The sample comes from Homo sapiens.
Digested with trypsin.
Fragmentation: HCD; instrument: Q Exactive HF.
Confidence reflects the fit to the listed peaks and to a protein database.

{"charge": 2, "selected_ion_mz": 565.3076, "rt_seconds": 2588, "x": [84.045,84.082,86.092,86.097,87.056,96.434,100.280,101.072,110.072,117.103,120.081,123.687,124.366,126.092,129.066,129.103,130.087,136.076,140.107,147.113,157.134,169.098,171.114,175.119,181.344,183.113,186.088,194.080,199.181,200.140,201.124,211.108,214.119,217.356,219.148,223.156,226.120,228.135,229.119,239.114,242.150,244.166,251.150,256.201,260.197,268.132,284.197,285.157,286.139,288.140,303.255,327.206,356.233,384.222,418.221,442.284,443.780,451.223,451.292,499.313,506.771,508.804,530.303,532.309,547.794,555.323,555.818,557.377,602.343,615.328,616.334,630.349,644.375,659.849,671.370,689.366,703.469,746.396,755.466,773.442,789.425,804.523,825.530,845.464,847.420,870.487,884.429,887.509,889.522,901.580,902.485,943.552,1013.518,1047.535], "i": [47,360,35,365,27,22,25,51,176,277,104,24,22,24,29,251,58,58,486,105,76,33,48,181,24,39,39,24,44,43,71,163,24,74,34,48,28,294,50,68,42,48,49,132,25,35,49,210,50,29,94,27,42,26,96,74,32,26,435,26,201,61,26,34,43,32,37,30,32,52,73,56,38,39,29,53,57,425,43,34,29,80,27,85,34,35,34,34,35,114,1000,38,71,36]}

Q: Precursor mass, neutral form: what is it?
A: The m/z less the proton mass (1.00728), all multiplied by 2, is 1128.601 Da.

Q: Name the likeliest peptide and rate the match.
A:
* VQGVGSK[+56.0262]GWR [good]

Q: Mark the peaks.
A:
902.485: y8
746.396: y6
228.135: b2
285.157: b3
506.771: y9-18^2
175.119: y1
211.108: b2-17
418.221: y3
845.464: y7
1013.518: y9-17
101.072: imm. Q
84.045: imm. Q-17
200.140: a2
356.233: a4
268.132: b3-17
602.343: y4
671.370: y5-18
384.222: b4
214.119: internal-GVG

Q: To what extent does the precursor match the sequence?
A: Referenced to the computed m/z of 565.3093, the error is -3.0 ppm.